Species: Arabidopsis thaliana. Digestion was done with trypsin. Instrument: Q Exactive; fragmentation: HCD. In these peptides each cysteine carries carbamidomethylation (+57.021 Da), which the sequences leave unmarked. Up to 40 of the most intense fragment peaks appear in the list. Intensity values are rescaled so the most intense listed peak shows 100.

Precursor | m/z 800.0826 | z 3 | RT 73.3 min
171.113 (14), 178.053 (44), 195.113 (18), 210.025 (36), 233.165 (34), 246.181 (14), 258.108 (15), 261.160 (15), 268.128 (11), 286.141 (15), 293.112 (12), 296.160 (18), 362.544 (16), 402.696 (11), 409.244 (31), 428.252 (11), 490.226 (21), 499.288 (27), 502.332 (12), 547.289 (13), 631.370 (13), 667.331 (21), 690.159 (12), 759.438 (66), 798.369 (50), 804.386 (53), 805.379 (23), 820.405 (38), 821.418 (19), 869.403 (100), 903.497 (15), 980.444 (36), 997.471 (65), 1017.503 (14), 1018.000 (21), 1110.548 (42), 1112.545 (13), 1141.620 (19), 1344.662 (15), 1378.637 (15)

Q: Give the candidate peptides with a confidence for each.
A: FIKIEQPPTSFLQAMEEYVK
Probability: 99%

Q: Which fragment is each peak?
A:
195.113 int PP
233.165 a2
246.181 y2
258.108 int EQ
261.160 b2
268.128 int PTS-H2O
286.141 int PTS
293.112 int EY
296.160 int PPT
409.244 y3
490.226 y8-H2O++
499.288 int KIEQ
502.332 b4
667.331 y5
759.438 b6
798.369 y6
820.405 y14++
869.403 y7
980.444 y8-NH3
997.471 y8
1110.548 y9
1141.620 b10
1344.662 y11

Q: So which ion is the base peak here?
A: m/z 869.403 is identified as y7, representing the last 7 residues (AMEEYVK), charge 1+.

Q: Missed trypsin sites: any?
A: 1, located after K3.